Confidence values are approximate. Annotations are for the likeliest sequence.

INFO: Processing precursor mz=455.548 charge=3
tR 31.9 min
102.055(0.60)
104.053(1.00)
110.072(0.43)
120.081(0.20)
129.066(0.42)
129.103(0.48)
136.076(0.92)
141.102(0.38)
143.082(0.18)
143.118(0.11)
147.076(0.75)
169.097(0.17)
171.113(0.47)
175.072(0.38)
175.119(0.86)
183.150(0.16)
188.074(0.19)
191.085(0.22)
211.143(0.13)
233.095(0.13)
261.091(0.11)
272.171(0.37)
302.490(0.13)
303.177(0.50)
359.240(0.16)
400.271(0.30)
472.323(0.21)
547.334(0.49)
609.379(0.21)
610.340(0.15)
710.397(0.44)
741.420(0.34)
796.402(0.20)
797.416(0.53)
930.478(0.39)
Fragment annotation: 102.055 -> imm(E) | 104.053 -> imm(M) | 120.081 -> imm(F) | 136.076 -> imm(Y) | 147.076 -> a2 | 175.072 -> b2 | 175.119 -> y1 | 233.095 -> int ME-CO | 261.091 -> int ME | 272.171 -> y2 | 400.271 -> y3 | 547.334 -> y4 | 710.397 -> y5 | 930.478 -> y7
Interpretation: SSMEGYYFKPR (prob. 98%)
Mods: none | Share of listed intensity explained: 55% | Backbone bonds with an ion: 7 of 10 | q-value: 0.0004 | Residues whose order the peaks leave open: M3-E4, G5-Y6

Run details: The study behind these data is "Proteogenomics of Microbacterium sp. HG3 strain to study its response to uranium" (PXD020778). Source organism: Microbacterium sp. The sample: strain: HG3. The peptides result from digestion with trypsin. The spectra were recorded on Q Exactive HF.